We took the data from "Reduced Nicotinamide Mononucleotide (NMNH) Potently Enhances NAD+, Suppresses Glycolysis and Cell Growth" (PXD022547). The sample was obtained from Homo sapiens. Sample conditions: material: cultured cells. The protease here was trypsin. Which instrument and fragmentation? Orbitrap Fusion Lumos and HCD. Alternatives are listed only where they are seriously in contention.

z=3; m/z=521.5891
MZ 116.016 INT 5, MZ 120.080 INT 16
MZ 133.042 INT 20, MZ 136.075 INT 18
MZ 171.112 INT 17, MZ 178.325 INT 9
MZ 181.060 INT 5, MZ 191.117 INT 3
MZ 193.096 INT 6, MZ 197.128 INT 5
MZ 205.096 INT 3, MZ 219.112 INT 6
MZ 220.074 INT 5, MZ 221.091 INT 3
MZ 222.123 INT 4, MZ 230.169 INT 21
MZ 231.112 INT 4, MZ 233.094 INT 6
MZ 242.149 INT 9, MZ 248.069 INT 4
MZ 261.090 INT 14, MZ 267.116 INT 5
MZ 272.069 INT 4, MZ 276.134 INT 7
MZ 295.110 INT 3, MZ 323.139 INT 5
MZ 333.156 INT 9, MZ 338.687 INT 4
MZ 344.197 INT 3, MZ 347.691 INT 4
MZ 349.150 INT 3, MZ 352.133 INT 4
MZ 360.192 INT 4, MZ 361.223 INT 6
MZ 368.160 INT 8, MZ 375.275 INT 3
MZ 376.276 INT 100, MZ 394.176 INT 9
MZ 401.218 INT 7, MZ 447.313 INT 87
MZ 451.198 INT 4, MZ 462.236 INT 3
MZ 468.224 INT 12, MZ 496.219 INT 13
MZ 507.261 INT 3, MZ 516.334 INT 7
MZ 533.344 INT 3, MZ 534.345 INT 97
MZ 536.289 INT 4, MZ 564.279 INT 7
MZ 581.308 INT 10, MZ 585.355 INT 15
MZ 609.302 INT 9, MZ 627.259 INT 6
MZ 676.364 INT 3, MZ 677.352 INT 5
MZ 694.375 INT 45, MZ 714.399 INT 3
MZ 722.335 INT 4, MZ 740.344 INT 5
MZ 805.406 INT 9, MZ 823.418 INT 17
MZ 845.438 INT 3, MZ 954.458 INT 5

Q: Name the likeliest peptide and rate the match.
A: IGAFGYMEC(+57.02)SAK(+229.16)
Estimated probability: 99%

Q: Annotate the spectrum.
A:
y_1+: 376.28
y_2+: 447.31
y_3+: 534.35
y_4+: 694.38
y_4++: 347.69
y_5+: 823.42
y_6+: 954.46
b_2+: 171.11
b_3+: 242.15
b_6+: 609.30
b_7+: 740.34
y_3-H2O+: 516.33
y_4-H2O+: 676.36
y_4-NH3+: 677.35
y_4-H2O++: 338.69
y_5-H2O+: 805.41
b_7-H2O+: 722.34
a_6+: 581.31
internal AF-CO: 191.12
internal GY-CO: 193.10
internal FG: 205.10
internal AF: 219.11
internal C(+57.02)S-CO: 220.07
internal GY: 221.09
internal ME-CO: 233.09
internal C(+57.02)S: 248.07
internal ME: 261.09
internal YM-CO: 267.12
internal GAF: 276.13
internal YM: 295.11
internal GAFG: 333.16
internal GYM: 352.13
internal FGY: 368.16
imm(F): 120.08
imm(C(cam)): 133.04
imm(Y): 136.08
tag ion: 230.17

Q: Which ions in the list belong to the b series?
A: b2, b3, b6 and b7.

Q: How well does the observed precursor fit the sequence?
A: m/z (calc) = 521.5897; error = -1.1 ppm.

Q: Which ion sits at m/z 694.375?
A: At m/z 694.375: y_4+, corresponding to the last 4 residues (CSAK), charge 1+.